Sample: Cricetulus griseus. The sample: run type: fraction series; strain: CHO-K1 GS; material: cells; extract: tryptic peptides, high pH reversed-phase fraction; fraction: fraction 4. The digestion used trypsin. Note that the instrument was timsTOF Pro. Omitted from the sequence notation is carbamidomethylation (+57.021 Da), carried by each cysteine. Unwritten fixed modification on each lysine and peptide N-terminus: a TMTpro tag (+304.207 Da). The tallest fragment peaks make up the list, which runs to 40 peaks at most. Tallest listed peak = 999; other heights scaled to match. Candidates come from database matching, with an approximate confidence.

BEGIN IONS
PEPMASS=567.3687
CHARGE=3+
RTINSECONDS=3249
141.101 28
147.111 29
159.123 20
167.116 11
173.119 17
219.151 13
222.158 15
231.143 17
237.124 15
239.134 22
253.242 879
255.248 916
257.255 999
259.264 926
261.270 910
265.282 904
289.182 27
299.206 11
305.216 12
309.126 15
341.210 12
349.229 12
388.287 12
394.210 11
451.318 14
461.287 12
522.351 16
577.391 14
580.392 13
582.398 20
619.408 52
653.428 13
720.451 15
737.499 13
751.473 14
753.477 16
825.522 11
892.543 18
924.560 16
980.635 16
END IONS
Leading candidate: KATATPAK [highly likely]
Mods: only the fixed ones | Molecular formula: C58[13C]21H137N13[15N]6O20 | Calculated monoisotopic mass: 1699.0814 Da | Matched intensity: 2% | Bonds covered: 5 of 7 | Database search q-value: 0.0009 | Neutral mass: 1699.084 Da | Order not shown by the fragments: K1-A2, T3-A4
Peaks accounted for: y1+ (451.318), y2+ (522.351), y3+ (619.408), y4+ (720.451), y6+ (892.543), b4+ (980.635), cleaved tag (305.216)